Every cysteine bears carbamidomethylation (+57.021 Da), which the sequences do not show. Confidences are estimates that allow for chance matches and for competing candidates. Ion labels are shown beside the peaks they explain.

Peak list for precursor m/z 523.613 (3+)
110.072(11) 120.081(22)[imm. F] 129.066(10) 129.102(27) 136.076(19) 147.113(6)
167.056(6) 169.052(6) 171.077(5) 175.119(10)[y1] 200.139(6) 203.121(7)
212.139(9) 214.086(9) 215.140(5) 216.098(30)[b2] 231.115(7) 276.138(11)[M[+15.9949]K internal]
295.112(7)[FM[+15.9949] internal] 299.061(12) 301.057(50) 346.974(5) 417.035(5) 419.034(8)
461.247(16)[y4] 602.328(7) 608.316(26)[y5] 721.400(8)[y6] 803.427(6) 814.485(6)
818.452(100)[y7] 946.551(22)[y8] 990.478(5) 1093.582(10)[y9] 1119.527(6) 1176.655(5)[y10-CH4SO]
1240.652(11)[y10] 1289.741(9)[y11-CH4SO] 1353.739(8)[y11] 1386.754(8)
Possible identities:
1) TNLFM[+15.9949]KPIFSQAR - very strong, 99%
Monoisotopic mass: 1567.8181 Da; Explained intensity: 54%; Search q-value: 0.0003; Observed mass: 1567.817 Da

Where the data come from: Sample from Enterobacter cloacae. The sample: strain: ATCC 23355; material: cell lysate; extract: streptavidin enrichment of click-labelled proteins. Cleaved with trypsin. Measurements were performed with Q Exactive Plus as the instrument. Where isotope peaks gave a fragment's charge, it was converted to its singly charged m/z.